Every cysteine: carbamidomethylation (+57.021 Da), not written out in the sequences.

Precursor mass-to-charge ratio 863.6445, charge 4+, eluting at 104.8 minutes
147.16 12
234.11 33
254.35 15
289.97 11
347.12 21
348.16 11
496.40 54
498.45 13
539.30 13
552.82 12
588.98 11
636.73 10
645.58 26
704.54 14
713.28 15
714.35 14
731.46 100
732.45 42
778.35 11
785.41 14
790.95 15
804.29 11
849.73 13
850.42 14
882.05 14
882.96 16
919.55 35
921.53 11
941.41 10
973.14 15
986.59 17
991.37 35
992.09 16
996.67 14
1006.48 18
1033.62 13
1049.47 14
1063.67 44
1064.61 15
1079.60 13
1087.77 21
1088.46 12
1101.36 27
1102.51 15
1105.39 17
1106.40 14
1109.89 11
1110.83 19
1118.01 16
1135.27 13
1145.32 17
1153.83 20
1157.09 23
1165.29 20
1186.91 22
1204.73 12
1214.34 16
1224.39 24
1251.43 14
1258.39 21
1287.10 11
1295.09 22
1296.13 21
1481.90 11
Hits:
1) ECEHCDCLQGFQLTHSLGGGTGSGMGTLLISK with an M+1 precursor: 90%
Mods: only the fixed ones | Elemental formula: C142H228N42O50S4 | Calculated mass: 3449.5472 Da | Matched intensity: 39% | Protein: Tubulin beta-6 chain (TUBB6, Q9BUF5) | Stretches of unproven order: E1-C2, E3-C7, L8-T21, G26-L29
What each peak is:
y1	147.16
y2	234.11
b2	289.97
y3	347.12
b7(2+)	496.40
y7	731.46
y7 M+1	732.45
y9	919.55
b7	991.37
y10	1006.48
b17-H2O(2+)	1049.47
y11	1063.67
y11 M+1	1064.61
y24-H2O(2+)	1165.29
b24(2+)	1295.09

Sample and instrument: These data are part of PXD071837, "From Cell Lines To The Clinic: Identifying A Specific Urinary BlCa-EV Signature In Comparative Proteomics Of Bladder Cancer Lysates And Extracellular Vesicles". The sample is from Homo sapiens. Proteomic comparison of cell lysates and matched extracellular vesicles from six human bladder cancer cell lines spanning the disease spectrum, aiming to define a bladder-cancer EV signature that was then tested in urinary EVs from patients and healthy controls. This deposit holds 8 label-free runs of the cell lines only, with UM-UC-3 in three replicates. enzyme=trypsin. Mass spectrometer Orbitrap Eclipse, fragmentation HCD. The fragment scans are low resolution (about ±0.5 m/z).